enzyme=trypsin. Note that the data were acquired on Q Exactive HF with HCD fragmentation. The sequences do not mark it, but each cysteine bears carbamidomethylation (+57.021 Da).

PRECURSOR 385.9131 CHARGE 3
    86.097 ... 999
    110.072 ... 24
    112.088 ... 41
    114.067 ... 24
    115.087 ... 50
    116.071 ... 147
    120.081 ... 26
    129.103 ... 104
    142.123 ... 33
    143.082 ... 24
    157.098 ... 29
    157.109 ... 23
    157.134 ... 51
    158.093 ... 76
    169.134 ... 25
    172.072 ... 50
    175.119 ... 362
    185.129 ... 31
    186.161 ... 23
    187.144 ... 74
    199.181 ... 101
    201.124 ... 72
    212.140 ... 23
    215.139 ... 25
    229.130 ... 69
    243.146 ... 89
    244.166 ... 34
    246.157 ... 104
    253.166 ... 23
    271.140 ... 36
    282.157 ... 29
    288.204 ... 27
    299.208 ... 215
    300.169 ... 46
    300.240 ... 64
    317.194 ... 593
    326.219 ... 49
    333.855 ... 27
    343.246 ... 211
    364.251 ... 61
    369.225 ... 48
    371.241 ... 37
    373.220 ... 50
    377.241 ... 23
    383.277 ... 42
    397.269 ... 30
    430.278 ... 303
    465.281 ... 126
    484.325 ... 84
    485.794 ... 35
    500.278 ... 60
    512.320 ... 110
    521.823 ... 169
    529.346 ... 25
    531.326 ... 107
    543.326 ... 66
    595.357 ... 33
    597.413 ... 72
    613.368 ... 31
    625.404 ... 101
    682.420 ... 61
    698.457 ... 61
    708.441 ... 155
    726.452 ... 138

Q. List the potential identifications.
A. LIRELTIAAR
Confidence: 99%
Not ruled out: none found

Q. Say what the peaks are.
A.
ion	m/z
y1	175.119
y2	246.157
y3	317.194
y4	430.278
y5	531.326
y8^2	465.281
y9^2	521.823
b3	383.277
b4	512.320
b5	625.404
b6	726.452
y1-18	157.109
y1-17	158.093
y2-17	229.130
y3-17	300.169
b6-18	708.441
a2	199.181
a4	484.325
a5	597.413
a6	698.457
int. AA-28	115.087
int. AA	143.082
int. IA-28	157.134
int. IA	185.129
int. LT-28	187.144
int. LT	215.139
imm(L/I)	86.097
imm(R-17)	112.088

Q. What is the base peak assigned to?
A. The m/z 86.097 peak is imm(L/I), meaning the immonium ion of leucine or isoleucine.

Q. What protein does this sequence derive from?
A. Probable transcriptional regulatory protein NITINOP_1281 (yebC, A0A0S4KSH3), residues 28 to 37.

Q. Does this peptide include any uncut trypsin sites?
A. The sequence shows 1: after R3.